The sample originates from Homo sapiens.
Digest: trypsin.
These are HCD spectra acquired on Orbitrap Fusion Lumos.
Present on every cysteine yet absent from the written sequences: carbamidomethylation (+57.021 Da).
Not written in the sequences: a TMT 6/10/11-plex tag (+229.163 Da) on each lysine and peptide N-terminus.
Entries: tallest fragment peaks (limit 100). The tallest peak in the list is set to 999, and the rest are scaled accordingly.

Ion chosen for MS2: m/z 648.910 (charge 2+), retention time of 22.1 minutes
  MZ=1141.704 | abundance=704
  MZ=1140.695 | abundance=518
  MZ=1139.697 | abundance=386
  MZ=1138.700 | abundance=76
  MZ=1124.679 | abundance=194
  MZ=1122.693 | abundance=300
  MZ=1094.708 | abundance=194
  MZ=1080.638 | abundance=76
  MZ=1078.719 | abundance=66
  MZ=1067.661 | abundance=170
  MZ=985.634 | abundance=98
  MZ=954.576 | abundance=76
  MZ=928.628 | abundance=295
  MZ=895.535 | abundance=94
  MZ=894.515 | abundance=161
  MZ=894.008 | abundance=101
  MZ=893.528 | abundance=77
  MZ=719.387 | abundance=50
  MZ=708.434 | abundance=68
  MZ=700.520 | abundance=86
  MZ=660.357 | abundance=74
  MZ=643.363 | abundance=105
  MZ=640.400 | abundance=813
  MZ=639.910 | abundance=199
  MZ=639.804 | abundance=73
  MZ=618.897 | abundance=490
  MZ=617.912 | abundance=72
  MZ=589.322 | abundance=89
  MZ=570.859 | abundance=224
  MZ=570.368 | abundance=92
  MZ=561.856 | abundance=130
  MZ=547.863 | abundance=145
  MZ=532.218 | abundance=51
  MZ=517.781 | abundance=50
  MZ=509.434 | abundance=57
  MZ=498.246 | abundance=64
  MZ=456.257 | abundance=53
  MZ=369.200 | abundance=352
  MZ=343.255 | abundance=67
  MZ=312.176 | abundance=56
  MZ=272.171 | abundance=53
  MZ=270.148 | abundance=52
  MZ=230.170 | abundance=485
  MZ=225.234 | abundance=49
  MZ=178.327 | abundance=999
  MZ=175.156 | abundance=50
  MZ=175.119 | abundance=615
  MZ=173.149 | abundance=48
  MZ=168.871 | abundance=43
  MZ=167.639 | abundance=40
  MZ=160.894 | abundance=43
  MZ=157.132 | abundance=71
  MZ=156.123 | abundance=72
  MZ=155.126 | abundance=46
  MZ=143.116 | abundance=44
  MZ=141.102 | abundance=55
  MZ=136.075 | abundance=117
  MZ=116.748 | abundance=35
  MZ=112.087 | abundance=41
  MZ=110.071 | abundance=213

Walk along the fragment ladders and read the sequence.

Neutral precursor mass: 1295.805 Da, from m/z 648.910 at charge 2+.

y series (read from the C-terminus; start 19.018, water plus a proton):
y1 175.119: +156.101 = R
y2 312.176: +137.057 = H
y3 369.200: +57.024 = G
y4 498.246: +129.046 = E
y6 954.576: +456.330 = possibly K(+229.16) + V (order not shown)
Subtracting the last y ion from MH+: 342.24 = L/I with the terminal +229.16

b series, N-terminal residue first, counted from a proton (1.007):
b1 343.255: +342.248 = L/I with the terminal +229.16
b2 700.520: +357.265 = K(+229.16)
b4 928.628: +228.108 = possibly D + L/I, or E + V, or M + P (order not shown)
b5 985.634: +57.006 = G
b6 1122.693: +137.059 = H
Taking water and the last b ion from MH+ leaves 156.11 = R

Joining the ladders at b 700.520 and y 498.246: 99.05 = V

LKVEGHR, calculated mass 1295.808 Da, is the peptide that was matched. Note that the steps do not separate L from I.

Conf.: 0.99
Ion assignments:
| m/z | ion |
|---|---|
| 640.400 | precursor-NH3++ |
| 175.119 | y1+ |
| 230.170 | tag ion |
| 369.200 | y3+ |
| 1122.693 | b6+ |
| 928.628 | b4+ |
| 110.071 | H immonium |
| 639.910 | precursor-H2O++ |
| 1094.708 | a6+ |
| 561.856 | b6++ |
| 985.634 | b5+ |
| 700.520 | b2+ |
| 954.576 | y6+ |
| 343.255 | b1+ |
| 498.246 | y4+ |
| 312.176 | y2+ |
| 112.087 | R-NH3 immonium |